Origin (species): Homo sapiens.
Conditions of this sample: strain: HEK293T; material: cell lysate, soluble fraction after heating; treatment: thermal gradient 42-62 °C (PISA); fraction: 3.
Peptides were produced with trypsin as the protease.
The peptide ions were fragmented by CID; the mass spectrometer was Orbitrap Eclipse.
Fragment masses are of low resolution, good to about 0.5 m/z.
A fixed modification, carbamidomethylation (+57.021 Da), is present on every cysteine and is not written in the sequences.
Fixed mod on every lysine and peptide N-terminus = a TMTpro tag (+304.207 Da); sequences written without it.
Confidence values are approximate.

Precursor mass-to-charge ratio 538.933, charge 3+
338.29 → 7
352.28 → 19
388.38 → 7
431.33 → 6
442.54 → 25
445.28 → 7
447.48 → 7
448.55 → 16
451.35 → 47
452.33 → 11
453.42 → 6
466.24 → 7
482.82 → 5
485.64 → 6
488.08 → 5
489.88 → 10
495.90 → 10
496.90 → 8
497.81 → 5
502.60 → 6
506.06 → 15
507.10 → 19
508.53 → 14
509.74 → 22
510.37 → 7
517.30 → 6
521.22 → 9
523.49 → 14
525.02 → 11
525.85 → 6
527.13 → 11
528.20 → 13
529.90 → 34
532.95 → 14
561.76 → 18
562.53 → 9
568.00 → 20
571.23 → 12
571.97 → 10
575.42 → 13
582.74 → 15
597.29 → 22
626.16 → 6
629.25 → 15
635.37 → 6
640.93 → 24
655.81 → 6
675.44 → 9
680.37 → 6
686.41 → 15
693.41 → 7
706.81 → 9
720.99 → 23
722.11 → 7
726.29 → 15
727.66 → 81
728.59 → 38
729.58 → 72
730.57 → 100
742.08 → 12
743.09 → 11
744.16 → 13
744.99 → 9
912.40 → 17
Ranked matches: {"RLEWEMMCR": "secure, 99%"}
Mods: only the fixed ones
Formula: C62[13C]7H112N18[15N]2O18S3
Theoretical neutral mass: 1613.7801 Da
Intensity explained: 20%
Bond coverage: 7 of 8
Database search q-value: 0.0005
Protein: RRP15-like protein (RRP15, Q9Y3B9)
Position in protein: 139-147
Observed mass: 1613.777 Da
Order not shown by the fragments: R1-L2
Fragment matches:
mz,ion
352.28,b3 2+
445.28,b4 2+
466.24,y3
509.74,b5 2+
521.22,y7 2+
575.42,b6 2+
597.29,y4
640.93,b7 2+
675.44,a3
686.41,b3-NH3
720.99,b8 2+
726.29,y5
912.40,y6